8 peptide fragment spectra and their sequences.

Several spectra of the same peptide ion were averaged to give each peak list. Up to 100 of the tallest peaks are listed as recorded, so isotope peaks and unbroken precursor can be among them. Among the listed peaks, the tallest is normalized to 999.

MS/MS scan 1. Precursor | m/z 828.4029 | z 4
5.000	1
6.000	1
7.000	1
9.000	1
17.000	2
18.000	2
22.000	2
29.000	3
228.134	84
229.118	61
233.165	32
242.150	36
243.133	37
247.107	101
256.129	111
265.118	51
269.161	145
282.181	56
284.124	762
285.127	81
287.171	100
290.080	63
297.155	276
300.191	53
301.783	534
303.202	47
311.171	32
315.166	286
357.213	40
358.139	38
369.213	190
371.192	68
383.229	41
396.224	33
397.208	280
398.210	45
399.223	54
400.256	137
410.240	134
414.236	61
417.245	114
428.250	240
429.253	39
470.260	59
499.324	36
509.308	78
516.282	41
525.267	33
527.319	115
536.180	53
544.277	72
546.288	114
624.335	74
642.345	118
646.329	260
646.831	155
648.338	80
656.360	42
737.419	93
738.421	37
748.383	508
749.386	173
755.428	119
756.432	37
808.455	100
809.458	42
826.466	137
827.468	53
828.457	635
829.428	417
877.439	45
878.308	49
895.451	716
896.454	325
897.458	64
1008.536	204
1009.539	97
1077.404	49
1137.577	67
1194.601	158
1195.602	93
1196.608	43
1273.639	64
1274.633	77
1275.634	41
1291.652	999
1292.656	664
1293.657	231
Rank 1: AGSVIVDLAAQNGGNC[Carbamidomethyl]EYTVPGEIFTTENGVK (confidence 0.90)
Mods: carbamidomethylation on C16
Organism: Escherichia coli
Assignments: y3 303.20, y4 417.25, y5 546.29, y7 748.38, y8 895.45, y9 1008.54, y10 1137.58, y11 1194.60, y12 1291.65, y12^2 646.33, b4 315.17, b5 428.25, b6 527.32, b7 642.35, b8 755.43, b9 826.47, y8-18 877.44, y12-18 1273.64, y12-17 1274.63, b4-18 297.16, b5-18 410.24, b6-18 509.31, b7-18 624.34, b8-18 737.42, b9-18 808.46, a4 287.17, a5 400.26, a6 499.32, int DL 229.12, int EI 243.13, int YT-18 247.11, int YT 265.12, int SVI-18 282.18, int PGE 284.12, int C[Carbamidomethyl]E 290.08, int SVI 300.19, int GSVI 357.21, int DLAA 371.19, int PGEI 397.21, int VDLA 399.22, int PGEIF 544.28, int PGE iso1 285.13, int PGEI iso1 398.21, b5 iso1 429.25, y12^2 iso1 646.83, b8-18 iso1 738.42, y7 iso1 749.39, b8 iso1 756.43, b9-18 iso1 809.46, b9 iso1 827.47, y8 iso1 896.45, y8 iso2 897.46, y9 iso1 1009.54, y11 iso1 1195.60, y11 iso2 1196.61, y12-17 iso1 1275.63, y12 iso1 1292.66, y12 iso2 1293.66

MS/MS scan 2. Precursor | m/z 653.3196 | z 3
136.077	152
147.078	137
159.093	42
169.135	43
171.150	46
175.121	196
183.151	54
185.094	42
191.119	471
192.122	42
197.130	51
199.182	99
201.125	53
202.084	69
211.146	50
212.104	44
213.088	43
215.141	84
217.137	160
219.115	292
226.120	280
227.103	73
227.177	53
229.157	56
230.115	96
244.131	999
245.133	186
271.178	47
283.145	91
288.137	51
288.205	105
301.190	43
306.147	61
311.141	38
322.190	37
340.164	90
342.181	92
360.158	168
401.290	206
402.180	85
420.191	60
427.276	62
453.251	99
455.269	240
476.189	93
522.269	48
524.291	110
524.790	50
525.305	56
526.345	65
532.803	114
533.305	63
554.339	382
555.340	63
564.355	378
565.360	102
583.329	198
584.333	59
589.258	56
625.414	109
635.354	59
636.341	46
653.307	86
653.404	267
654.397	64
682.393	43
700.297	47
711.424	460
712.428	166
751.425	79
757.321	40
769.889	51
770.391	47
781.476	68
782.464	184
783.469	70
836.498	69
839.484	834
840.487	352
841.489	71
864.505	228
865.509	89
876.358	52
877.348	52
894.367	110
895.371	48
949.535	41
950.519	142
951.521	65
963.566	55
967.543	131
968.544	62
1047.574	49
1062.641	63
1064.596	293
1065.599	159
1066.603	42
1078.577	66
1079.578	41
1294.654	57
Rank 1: AFSNPFDDPQGAFYILR (confidence 0.99)
Mods: none
Organism: Escherichia coli
Assignments: y1 175.12, y2 288.21, y3 401.29, y4 564.36, y5 711.42, y6 782.46, y7 839.48, y8 967.54, y9 1064.60, y9^2 532.80, y11 1294.65, y13^2 769.89, b2 219.12, b3 306.15, b4 420.19, b8 894.37, y2-17 271.18, y8-17 950.52, y9-17 1047.57, y9-17^2 524.29, b3-18 288.14, b4-18 402.18, b8-18 876.36, b8-17 877.35, a2 191.12, int DP-28 185.09, int IL-28 199.18, int SN 202.08, int NP 212.10, int DP 213.09, int PF-28 217.14, int PQ 226.12, int IL 227.18, int PF 245.13, int PQG 283.15, int FY 311.14, int PFD 360.16, int PFDDPQ 700.30, imm. Y 136.08, a2 iso1 192.12, y9-17^2 iso1 524.79, y9^2 iso1 533.31, y4 iso1 565.36, y5 iso1 712.43, y13^2 iso1 770.39, y6 iso1 783.47, y7 iso1 840.49, y7 iso2 841.49, b8 iso1 895.37, y8-17 iso1 951.52, y8 iso1 968.54, y9 iso1 1065.60, y9 iso2 1066.60

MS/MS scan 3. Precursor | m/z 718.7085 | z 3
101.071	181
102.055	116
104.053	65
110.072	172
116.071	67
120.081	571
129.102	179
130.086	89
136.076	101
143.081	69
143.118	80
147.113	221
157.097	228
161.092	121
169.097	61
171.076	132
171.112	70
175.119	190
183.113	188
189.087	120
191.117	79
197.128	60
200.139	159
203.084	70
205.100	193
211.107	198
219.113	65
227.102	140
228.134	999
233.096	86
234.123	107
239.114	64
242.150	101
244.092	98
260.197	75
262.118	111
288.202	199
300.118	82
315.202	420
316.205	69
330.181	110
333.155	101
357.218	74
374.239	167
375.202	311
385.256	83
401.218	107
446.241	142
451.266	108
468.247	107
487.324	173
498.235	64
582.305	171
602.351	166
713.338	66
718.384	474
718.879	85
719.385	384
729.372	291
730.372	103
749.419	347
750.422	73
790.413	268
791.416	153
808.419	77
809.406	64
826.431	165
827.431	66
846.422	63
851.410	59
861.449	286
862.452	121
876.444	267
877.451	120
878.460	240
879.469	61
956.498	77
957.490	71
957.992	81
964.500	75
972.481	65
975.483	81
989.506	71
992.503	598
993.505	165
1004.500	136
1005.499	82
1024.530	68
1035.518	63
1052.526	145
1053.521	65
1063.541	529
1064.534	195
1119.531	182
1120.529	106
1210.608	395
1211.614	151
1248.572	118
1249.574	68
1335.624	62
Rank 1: AGLN[Deamidated]EINLPELQAGSSIMPAK (confidence 0.85); else AGLNEIN[Deamidated]LPELQAGSSIMPAK (confidence 0.15)
Mods: deamidation on N4
Organism: Escherichia coli
Assignments for the leading candidate: y1 147.11, y3 315.20, y4 446.24, y8 790.41, y9 861.45, y10 989.51, b3 242.15, b8 826.43, b10 1052.53, y1-18 129.10, y1-17 130.09, y2-18 200.14, y10-17 972.48, b8-18 808.42, b8-17 809.41, a2 101.07, a10 1024.53, int PELQ 468.25, imm. E 102.06, imm. M 104.05, y3 iso1 316.21, y8 iso1 791.42, b8 iso1 827.43, y9 iso1 862.45, b10 iso1 1053.52

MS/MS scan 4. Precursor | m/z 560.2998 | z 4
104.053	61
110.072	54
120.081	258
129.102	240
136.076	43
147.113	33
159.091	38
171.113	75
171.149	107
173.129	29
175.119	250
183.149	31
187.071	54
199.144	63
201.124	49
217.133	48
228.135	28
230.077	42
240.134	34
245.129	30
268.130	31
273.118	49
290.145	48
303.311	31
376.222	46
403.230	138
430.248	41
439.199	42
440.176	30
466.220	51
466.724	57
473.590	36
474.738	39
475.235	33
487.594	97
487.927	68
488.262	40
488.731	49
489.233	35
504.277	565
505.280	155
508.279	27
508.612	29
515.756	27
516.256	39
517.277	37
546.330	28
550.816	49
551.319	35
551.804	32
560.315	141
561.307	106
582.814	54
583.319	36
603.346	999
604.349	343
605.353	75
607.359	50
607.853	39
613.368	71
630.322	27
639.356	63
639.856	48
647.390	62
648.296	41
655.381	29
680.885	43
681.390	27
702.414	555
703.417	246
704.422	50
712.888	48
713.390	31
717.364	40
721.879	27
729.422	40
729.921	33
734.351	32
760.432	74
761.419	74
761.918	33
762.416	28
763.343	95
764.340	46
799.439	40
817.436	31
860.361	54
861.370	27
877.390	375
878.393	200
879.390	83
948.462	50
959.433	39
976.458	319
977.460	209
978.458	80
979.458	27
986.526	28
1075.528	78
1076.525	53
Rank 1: AKIDMASPFIVM[Oxidation]RDPVLYR (confidence 0.90)
Mods: oxidation on M12
Organism: Escherichia coli
Assignments: y1 175.12, y5 647.39, y9^2 582.81, y10^2 639.36, y11^2 712.89, y12^2 761.42, b6 630.32, b7 717.36, y9-64^2 550.82, y10-64^2 607.36, y11-64^2 680.89, y12-64^2 729.42, imm. M 104.05, imm. F 120.08, imm. Y 136.08, y9-64^2 iso1 551.32, y9^2 iso1 583.32, y10-64^2 iso1 607.85, y10^2 iso1 639.86, y11-64^2 iso1 681.39, y11^2 iso1 713.39, y12-64^2 iso1 729.92, y12^2 iso1 761.92, y12^2 iso2 762.42

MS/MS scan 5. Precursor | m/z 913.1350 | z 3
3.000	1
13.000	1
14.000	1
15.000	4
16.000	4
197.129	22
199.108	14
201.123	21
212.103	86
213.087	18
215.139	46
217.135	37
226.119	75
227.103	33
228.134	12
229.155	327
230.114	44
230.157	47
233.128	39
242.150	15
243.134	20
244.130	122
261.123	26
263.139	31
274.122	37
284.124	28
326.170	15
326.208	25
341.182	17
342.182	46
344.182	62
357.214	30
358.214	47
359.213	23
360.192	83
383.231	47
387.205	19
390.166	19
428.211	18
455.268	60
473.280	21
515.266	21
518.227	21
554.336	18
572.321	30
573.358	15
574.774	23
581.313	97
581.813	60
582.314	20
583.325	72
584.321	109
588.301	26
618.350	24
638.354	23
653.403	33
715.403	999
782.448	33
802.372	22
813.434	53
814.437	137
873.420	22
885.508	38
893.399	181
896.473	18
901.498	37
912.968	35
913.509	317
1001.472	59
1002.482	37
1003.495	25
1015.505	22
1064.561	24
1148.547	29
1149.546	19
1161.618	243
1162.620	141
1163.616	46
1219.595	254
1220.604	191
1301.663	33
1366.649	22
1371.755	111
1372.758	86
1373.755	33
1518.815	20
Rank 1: AAMLQTGEAQFAFPIPYEQAALLEK (confidence 0.99)
Mods: none
Assignments: y5 573.36, y8 901.50, y9 1064.56, y10 1161.62, y10^2 581.31, y12 1371.76, y13 1518.82, b3 274.12, b4 387.21, b5 515.27, b8 802.37, b9 873.42, b10 1001.47, b11 1148.55, b12 1219.60, b13 1366.65, a4 359.21, int FPI 358.21, int PYE 390.17, int FPIP 455.27, int PYEQ 518.23, y10^2 iso1 581.81, y10^2 iso2 582.31, b10 iso1 1002.48, b10 iso2 1003.50, b11 iso1 1149.55, y10 iso1 1162.62, y10 iso2 1163.62, b12 iso1 1220.60, y12 iso1 1372.76, y12 iso2 1373.76

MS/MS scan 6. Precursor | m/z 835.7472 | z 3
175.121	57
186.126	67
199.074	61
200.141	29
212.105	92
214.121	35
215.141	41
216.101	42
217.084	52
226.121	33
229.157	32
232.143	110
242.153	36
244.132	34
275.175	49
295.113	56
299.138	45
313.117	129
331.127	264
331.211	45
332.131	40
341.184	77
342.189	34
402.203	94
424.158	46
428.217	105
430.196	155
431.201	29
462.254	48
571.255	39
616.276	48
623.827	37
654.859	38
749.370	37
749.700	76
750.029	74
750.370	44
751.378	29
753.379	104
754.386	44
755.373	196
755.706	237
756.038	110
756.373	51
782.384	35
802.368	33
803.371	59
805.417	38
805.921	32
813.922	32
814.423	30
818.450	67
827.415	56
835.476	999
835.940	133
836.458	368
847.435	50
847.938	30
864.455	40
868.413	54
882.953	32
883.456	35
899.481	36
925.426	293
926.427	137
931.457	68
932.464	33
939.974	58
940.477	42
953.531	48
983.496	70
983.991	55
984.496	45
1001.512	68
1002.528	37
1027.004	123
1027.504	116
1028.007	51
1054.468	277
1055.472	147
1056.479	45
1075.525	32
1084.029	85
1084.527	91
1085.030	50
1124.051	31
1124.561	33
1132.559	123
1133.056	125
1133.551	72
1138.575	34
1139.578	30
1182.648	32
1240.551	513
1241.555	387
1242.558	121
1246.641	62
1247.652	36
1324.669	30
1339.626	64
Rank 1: AGLPNSSNALQQWHHLFEAEGAK (confidence 0.99)
Mods: none
Assignments: y3 275.18, y8 864.46, y9 1001.51, y10 1138.58, y11 1324.67, y14^2 847.44, y15^2 882.95, y16^2 939.97, y17^2 983.50, y18^2 1027.00, y19^2 1084.03, y20^2 1132.56, y20^3 755.37, b3 242.15, y2-18 200.14, y13-17^2 782.38, y16-17^2 931.46, y19-17^2 1075.53, y20-17^2 1124.05, y20^3 iso1 755.71, y20^3 iso2 756.04, y20^3 iso3 756.37, y14^2 iso1 847.94, y15^2 iso1 883.46, y16^2 iso1 940.48, y17^2 iso1 983.99, y17^2 iso2 984.50, y9 iso1 1002.53, y18^2 iso1 1027.50, y18^2 iso2 1028.01, y19^2 iso1 1084.53, y19^2 iso2 1085.03, y20-17^2 iso1 1124.56, y20^2 iso1 1133.06, y20^2 iso2 1133.55, y10 iso1 1139.58

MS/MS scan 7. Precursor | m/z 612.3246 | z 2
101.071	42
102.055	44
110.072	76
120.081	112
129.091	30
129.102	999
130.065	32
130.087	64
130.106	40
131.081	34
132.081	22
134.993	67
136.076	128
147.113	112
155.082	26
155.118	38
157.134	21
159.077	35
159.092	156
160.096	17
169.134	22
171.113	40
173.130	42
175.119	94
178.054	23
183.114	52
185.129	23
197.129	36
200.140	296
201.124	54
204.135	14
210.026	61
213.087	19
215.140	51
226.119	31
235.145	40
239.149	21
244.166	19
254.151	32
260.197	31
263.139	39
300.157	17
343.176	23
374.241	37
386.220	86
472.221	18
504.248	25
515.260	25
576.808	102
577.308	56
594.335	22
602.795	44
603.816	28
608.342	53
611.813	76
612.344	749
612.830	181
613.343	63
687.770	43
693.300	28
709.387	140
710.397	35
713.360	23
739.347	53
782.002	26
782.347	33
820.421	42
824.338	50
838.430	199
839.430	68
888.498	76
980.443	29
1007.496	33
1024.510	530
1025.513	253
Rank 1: AKWETSFNLK (confidence 0.99)
Mods: none
Assignments: y1 147.11, y2 260.20, y3 374.24, y5 608.34, y6 709.39, y7 838.43, y8 1024.51, y9^2 576.81, b2 200.14, b3 386.22, b4 515.26, y1-18 129.10, y1-17 130.09, y7-18 820.42, y8-17^2 504.25, b2-17 183.11, prec-17^2 603.82, imm. E 102.06, imm. F 120.08, imm. W 159.09, y1-18 iso1 130.11, imm. W iso1 160.10, y9^2 iso1 577.31, y6 iso1 710.40, y7 iso1 839.43, y8 iso1 1025.51

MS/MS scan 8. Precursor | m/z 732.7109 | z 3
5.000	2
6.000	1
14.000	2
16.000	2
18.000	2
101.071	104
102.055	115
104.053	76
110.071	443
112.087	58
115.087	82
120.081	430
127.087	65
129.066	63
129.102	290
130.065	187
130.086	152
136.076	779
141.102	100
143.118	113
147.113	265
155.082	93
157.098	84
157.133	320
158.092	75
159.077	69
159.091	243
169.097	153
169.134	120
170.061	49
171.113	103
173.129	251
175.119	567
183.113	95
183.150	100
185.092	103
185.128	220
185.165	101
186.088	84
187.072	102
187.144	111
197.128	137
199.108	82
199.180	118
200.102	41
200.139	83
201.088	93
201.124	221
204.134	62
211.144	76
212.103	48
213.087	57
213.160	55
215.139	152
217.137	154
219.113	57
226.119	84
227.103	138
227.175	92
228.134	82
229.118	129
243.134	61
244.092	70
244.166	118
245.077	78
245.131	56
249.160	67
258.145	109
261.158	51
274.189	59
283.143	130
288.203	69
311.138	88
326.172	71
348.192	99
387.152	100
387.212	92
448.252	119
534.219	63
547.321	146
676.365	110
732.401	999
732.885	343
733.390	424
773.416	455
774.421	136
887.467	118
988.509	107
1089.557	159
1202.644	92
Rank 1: ALYFADEAIITTNPEVSSVR (confidence 0.99)
Mods: none
Organism: Escherichia coli
Assignments: y1 175.12, y2 274.19, y4 448.25, y5 547.32, y6 676.37, y7 773.42, y7^2 387.21, y8 887.47, y9 988.51, y10 1089.56, y11 1202.64, b2 185.13, b3 348.19, y1-17 158.09, a2 157.13, int PEV 326.17, int ADEA 387.15, imm. E 102.06, imm. R-17 112.09, imm. F 120.08, imm. Y 136.08, y7 iso1 774.42

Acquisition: Species of origin: Escherichia coli. Peptides were fragmented with HCD.